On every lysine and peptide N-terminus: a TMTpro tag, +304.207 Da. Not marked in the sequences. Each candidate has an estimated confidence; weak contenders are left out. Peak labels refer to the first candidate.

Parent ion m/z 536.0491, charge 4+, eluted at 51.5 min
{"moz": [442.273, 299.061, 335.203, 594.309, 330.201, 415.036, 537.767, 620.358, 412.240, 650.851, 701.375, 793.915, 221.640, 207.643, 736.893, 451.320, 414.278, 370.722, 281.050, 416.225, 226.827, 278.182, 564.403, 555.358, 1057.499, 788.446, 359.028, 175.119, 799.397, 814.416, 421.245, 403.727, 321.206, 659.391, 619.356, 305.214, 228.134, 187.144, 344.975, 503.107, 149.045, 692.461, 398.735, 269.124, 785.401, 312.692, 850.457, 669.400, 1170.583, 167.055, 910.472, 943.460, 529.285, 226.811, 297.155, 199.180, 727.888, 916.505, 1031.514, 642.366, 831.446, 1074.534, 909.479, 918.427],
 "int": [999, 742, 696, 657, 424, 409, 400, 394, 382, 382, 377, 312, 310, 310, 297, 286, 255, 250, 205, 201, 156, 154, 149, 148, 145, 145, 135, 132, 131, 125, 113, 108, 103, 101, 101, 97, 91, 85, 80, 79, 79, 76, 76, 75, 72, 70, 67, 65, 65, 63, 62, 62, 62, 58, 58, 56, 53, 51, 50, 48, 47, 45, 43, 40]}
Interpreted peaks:
mz,ion
175.119,y1 +R
659.391,y5
330.201,y5++
831.446,y7 +GD
416.225,y7++
1074.534,y9 +NE
537.767,y9++
594.309,y10++ +I
650.851,y11++ +I
701.375,y12++ +T
736.893,y13++ +A
793.915,y14++ +N
850.457,y15++ +L
442.273,b1 +H
221.640,b1++
555.358,b2 +L
278.182,b2++
669.400,b3 +N
335.203,b3++
370.722,b4++ +A
421.245,b5++ +T
529.285,y4-NH3
642.366,y5-NH3
814.416,y7-NH3
943.460,y8-NH3
1057.499,y9-NH3
1170.583,y10-NH3
727.888,y13-H2O++
785.401,y14-NH3++
412.240,b5-H2O++
414.278,a1
228.134,internal-LN
305.214,intact tag
Potential peptides:
- HLNATIINEGDINTRR (confidence 0.99)
Modifications: only the fixed ones
Chemical formula: C84[13C]7H154N28[15N]2O29
Calculated mass: 2140.1674 Da
Precursor mass error: -0.0 ppm
Intensity explained: 63%
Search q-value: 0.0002
Neutral mass: 2140.167 Da
Another precursor seems to contribute: VSEPAQQLK/3 at m/z 536.66, with y1 451.320, y2 564.403, b3 620.358, y3 692.461, b5 788.446, b6 916.505

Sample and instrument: The digestion used trypsin. MS used: Orbitrap Fusion Lumos.